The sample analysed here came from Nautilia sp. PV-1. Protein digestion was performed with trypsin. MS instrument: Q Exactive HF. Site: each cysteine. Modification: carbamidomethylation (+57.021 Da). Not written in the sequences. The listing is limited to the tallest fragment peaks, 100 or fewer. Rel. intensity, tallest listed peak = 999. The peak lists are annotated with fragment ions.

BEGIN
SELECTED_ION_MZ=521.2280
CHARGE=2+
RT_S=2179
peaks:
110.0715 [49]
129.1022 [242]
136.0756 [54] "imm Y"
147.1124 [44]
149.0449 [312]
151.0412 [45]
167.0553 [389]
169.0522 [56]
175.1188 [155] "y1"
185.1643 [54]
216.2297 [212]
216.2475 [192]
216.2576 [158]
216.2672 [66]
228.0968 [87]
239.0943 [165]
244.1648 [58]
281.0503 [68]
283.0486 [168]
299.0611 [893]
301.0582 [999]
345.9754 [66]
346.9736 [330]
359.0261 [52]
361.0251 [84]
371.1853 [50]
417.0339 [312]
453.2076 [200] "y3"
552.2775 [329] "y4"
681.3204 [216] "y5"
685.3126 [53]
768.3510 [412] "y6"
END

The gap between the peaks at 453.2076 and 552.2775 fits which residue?
The distance between the peaks is 99.0699, which fits the residue mass of valine (V), 99.0684.

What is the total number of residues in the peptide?
Peptide length = 9 residues.

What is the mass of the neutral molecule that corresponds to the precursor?
Neutral mass: 1040.441 Da; formula: (m/z − 1.00728) × 2.

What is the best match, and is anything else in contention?
DGTSEVYDR
Conf.: 0.99